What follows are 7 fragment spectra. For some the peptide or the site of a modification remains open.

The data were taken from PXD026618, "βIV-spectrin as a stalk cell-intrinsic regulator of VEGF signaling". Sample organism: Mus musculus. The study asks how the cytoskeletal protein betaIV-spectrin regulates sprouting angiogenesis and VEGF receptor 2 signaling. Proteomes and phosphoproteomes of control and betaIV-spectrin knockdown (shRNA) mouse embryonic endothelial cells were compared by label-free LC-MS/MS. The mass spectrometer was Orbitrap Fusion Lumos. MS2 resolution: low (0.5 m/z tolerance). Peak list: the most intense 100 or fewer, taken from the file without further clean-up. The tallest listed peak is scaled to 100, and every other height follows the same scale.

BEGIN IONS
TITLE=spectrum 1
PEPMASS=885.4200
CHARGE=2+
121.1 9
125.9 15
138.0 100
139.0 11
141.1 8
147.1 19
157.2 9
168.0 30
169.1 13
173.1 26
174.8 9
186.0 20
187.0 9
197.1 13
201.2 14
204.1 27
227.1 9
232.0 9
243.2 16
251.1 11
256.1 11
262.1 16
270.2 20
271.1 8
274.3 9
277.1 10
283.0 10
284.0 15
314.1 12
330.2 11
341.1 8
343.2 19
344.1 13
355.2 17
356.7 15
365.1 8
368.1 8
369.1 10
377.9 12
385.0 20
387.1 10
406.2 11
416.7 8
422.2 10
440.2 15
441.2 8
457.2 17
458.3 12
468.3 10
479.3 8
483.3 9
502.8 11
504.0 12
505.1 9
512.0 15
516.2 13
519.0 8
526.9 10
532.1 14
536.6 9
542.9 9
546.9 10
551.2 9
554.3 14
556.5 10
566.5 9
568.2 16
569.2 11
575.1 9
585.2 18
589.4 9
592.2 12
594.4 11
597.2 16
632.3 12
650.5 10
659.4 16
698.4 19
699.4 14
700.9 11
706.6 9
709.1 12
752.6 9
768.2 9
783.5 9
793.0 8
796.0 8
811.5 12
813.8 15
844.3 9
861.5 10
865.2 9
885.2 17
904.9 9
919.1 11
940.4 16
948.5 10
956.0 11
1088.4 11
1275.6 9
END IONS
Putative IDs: not identified
Observed mass: 1768.825 Da

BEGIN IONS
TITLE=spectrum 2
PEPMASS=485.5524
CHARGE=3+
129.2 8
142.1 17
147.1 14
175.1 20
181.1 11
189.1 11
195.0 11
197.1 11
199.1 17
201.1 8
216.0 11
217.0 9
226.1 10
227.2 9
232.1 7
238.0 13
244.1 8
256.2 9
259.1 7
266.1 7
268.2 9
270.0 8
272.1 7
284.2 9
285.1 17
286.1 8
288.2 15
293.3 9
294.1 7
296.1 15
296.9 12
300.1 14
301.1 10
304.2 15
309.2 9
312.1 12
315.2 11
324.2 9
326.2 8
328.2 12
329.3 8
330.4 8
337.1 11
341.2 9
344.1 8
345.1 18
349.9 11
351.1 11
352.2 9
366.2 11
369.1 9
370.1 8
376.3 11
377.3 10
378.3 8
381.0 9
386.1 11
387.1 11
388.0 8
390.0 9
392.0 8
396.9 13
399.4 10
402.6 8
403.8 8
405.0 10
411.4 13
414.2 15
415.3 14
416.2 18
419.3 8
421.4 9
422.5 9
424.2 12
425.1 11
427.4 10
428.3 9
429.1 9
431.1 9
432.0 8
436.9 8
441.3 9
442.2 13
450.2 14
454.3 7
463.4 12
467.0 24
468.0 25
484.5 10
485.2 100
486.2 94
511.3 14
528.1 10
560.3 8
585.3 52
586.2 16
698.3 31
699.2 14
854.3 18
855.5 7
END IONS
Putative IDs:
- SQS(ph)FAGVLGSHER, 90%
- S(ph)QSFAGVLGSHER, 5%
Too few site-determining ions to place the modification firmly.
Chemical formula: C58H92N19O23P | Observed mass: 1453.635 Da
Fragment assignments, assuming the first:
175.1,y1 +R
304.2,y2 +E
441.3,y3 +H
528.1,y4 +S
585.3,y5 +G
698.3,y6 +L
399.4,y7++ +V
854.3,y8 +G
463.4,y9++ +A
216.0,b2 +SQ
285.1,b3-H3PO4
586.2,y5 13C
699.2,y6 13C

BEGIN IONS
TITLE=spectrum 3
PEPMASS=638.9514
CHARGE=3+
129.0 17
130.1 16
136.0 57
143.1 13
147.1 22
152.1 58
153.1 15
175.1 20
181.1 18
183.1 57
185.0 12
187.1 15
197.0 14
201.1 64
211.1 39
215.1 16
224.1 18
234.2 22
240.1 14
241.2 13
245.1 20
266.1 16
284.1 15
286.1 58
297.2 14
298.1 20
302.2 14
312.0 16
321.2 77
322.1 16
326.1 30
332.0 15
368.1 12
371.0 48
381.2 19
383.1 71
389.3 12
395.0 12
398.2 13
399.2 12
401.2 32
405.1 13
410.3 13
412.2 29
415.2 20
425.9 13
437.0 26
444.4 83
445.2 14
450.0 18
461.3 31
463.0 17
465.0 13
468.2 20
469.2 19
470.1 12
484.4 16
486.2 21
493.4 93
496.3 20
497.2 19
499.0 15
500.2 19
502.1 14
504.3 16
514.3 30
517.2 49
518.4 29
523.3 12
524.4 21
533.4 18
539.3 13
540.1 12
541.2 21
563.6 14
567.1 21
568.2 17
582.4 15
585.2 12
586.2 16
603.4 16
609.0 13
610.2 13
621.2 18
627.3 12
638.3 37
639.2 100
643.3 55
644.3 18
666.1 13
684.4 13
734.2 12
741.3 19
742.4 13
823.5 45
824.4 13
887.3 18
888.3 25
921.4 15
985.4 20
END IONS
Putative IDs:
- EVDGLLTSDPM(ox)GS(ph)PVSSK, 99%
Chemical formula: C76H128N19O34PS | Observed mass: 1913.832 Da
Fragment assignments:
147.1,y1 +K
234.2,y2 +S
321.2,y3 +S
517.2,y5 +PV
684.4,y6 +S(ph)
741.3,y7 +G
888.3,y8 +M(ox)
985.4,y9 +P
493.4,y9++
401.2,b4
627.3,b6 +LL
500.2,y5-NH3
643.3,y7-H3PO4
326.1,b3-H2O
383.1,b4-H2O
201.1,a2
514.3,b5 or b10++
644.3,y7-H3PO4 13C

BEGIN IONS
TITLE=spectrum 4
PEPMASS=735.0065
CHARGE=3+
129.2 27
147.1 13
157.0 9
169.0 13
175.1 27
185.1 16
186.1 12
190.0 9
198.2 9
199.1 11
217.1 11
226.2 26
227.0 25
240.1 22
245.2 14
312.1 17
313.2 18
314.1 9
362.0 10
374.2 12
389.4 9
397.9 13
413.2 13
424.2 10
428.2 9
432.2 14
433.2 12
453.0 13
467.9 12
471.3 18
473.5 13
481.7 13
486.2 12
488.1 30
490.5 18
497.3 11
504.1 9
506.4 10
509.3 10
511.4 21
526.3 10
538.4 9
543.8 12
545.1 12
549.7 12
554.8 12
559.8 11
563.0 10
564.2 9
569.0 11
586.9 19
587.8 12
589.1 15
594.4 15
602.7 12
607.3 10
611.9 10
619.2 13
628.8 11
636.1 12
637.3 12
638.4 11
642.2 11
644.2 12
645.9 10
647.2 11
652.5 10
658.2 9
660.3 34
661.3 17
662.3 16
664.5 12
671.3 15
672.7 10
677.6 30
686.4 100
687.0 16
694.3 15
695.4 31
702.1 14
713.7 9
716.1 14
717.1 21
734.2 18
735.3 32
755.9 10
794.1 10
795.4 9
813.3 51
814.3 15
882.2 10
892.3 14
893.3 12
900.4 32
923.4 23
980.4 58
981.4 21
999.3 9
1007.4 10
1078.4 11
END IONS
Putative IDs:
- S(ph)STRPPSVADPQSPEVPTDR, 35%
- SSTRPPS(ph)VADPQSPEVPTDR, 35%
- SS(ph)TRPPSVADPQSPEVPTDR, 25%
Too few site-determining ions to place the modification firmly.
Observed mass: 2201.998 Da
Fragment assignments, assuming the first:
175.1,y1 +R
488.1,y4 +PTD
813.3,y7 +PEV
900.4,y8 +S
892.3,b8
1078.4,b10 +AD
652.5,b12++ +PQ
980.4,b10-H3PO4
695.4,b14-H3PO4++
157.0,b2-H3PO4 or y1-H2O
814.3,y7 13C
981.4,b10-H3PO4 13C

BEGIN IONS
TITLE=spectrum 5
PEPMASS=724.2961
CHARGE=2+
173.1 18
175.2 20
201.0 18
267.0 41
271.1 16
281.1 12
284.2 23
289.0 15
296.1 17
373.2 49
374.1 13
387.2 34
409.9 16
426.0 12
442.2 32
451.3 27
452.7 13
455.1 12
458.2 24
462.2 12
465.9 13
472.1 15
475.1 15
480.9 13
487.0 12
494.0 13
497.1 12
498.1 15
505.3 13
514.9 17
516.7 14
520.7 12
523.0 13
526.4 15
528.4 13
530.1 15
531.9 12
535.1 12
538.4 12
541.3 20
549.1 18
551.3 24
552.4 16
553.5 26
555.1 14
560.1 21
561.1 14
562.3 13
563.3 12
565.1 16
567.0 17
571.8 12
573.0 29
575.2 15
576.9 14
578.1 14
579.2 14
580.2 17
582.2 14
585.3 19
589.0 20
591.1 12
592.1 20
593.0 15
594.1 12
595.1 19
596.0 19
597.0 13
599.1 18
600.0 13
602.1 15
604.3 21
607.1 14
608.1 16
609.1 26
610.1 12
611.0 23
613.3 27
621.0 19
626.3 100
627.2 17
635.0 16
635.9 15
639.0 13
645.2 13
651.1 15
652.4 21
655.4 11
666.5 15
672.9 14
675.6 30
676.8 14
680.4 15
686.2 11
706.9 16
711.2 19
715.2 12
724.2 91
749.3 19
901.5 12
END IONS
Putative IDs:
- AET(ph)ETSPGHAPDR, 45%
- AETETS(ph)PGHAPDR, 30%
- AETET(ph)SPGHAPDR, 25%
Too few site-determining ions to place the modification firmly.
Observed mass: 1446.578 Da
Fragment assignments, assuming the first:
175.2,y1 +R
387.2,y3 +PD
458.2,y4 +A
652.4,y6 +GH
749.3,y7 +P
201.0,b2 +AE
284.2,b3-H3PO4
173.1,a2
675.6,prec-H3PO4++
715.2,prec-H2O++

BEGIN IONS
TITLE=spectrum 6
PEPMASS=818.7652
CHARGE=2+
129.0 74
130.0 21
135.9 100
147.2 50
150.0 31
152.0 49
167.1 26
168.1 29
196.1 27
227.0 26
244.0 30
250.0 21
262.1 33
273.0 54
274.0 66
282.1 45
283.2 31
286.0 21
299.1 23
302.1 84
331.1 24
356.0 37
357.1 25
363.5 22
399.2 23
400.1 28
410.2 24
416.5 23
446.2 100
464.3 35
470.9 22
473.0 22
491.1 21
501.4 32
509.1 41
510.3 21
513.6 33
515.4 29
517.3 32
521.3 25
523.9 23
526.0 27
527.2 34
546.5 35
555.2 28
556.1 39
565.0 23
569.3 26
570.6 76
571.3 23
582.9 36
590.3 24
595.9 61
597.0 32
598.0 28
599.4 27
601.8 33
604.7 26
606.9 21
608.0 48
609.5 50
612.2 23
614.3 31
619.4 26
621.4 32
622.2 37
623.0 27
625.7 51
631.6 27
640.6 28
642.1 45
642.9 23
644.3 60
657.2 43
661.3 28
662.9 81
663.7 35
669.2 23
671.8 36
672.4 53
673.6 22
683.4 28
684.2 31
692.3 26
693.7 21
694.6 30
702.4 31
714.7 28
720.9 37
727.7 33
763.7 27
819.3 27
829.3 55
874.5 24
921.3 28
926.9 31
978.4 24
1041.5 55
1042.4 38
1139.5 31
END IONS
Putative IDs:
- S(ph)YS(ph)PDGKES(ph)PSDK, 65%
- SY(ph)S(ph)PDGKES(ph)PSDK, 15%
- S(ph)YS(ph)PDGKESPS(ph)DK, 15%
Too few site-determining ions to place the modification firmly.
Observed mass: 1635.516 Da
Fragment assignments, assuming the first:
147.2,y1 +K
262.1,y2 +D
446.2,y4 +PS
1042.4,y9
1139.5,y10 +P
331.1,b2 +S(ph)Y
129.0,y1-H2O
244.0,y2-H2O
515.4,y5-H3PO4
644.3,y6-H3PO4
829.3,y8-H3PO4
473.0,y9-H3PO4++
1041.5,y10-H3PO4
400.1,b3-H3PO4
612.2,b5-H3PO4
692.3,b5-H2O
669.2,b6-H3PO4
399.2,b7-H3PO4++
595.9,b10-H3PO4++
135.9,immonium Y

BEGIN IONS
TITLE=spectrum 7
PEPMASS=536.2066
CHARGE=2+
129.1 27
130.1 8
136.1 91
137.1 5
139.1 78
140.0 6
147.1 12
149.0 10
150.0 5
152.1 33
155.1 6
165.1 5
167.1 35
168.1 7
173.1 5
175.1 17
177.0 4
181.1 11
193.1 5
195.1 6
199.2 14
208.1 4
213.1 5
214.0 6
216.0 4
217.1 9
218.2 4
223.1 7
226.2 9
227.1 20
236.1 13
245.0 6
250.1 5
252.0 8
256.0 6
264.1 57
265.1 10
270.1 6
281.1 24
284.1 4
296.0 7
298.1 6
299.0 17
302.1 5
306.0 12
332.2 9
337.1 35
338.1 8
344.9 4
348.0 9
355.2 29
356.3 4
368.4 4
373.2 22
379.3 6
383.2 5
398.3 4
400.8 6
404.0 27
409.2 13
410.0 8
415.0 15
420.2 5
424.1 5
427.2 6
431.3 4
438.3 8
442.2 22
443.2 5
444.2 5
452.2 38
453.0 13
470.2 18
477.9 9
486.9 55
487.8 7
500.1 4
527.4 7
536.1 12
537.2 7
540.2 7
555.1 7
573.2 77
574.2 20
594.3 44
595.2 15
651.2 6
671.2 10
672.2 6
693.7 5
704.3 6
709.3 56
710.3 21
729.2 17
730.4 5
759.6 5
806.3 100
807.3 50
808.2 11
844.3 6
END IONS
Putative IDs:
- EDGVMS(ph)PEK, 99%
Chemical formula: C40H67N10O20PS | Observed mass: 1070.399 Da
Fragment assignments:
147.1,y1 +K
373.2,y3 +PE
540.2,y4 +S(ph)
671.2,y5 +M
245.0,b2 +ED
302.1,b3 +G
129.1,y1-H2O
355.2,y3-H2O
442.2,y4-H3PO4
573.2,y5-H3PO4
729.2,y7-H3PO4
844.3,y8-H3PO4
227.1,b2-H2O
284.1,b3-H2O
383.2,b4-H2O
217.1,a2
486.9,prec-H3PO4++
443.2,y4-H3PO4 13C
574.2,y5-H3PO4 13C
730.4,y7-H3PO4 13C